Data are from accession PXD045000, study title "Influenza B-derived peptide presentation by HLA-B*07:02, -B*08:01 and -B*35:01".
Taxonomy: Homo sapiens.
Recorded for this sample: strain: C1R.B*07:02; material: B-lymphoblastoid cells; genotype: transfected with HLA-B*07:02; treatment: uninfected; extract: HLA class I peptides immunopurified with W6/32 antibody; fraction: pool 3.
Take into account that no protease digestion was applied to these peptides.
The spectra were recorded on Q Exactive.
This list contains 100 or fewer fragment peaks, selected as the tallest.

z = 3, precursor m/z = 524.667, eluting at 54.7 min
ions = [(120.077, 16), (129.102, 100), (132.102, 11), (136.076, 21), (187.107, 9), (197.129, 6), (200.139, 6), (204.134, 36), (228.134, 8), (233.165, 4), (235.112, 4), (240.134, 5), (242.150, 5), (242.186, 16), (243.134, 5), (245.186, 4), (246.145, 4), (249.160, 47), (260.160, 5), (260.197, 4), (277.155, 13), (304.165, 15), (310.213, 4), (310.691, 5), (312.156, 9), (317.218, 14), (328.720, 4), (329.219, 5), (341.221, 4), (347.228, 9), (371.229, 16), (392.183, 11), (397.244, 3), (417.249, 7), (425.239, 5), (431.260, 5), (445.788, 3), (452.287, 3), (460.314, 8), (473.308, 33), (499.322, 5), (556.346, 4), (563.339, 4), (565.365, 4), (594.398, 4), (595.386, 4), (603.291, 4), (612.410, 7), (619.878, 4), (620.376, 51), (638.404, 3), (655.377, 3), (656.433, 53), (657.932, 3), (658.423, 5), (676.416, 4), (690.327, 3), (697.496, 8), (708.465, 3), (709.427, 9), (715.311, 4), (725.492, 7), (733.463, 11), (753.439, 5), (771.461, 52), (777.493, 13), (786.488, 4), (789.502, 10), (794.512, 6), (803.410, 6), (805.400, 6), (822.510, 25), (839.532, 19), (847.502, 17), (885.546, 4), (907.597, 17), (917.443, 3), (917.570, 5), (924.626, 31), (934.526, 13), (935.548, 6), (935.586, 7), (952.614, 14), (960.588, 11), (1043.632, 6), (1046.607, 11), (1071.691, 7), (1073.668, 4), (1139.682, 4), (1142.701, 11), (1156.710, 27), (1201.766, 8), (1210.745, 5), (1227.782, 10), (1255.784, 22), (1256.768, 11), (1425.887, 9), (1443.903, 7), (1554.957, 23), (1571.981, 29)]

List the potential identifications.
KEIKILNIFGVIKG, firm, 99%

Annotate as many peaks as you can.
  204.134 y2
  317.218 y3
  473.308 y5
  620.376 y6
  310.691 y6++
  733.463 y7
  847.502 y8
  960.588 y9
  1073.668 y10
  1201.766 y11
  657.932 y12++
  1443.903 y13
  371.229 b3
  499.322 b4
  612.410 b5
  725.492 b6
  839.532 b7
  952.614 b8
  1156.710 b10
  1255.784 b11
  187.107 y2-NH3
  1425.887 y13-H2O
  240.134 b2-H2O
  594.398 b5-H2O
  595.386 b5-NH3
  708.465 b6-NH3
  822.510 b7-NH3
  935.586 b8-NH3
  1139.682 b10-NH3
  619.878 b11-NH3++
  676.416 b12-NH3++
  697.496 a6
  924.626 a8
  1227.782 a11
  1571.981 p
  304.165 internal-FGV
  341.221 internal-ILN
  417.249 internal-IFGV
Probably mixed in: LYDPVISKL, charge 2, m/z 524.31; its peaks: y1 132.102, y2 260.197, b2 277.155, y3 347.228, b3 392.183, y4 460.314, y6 656.433, y7 771.461, y8 934.526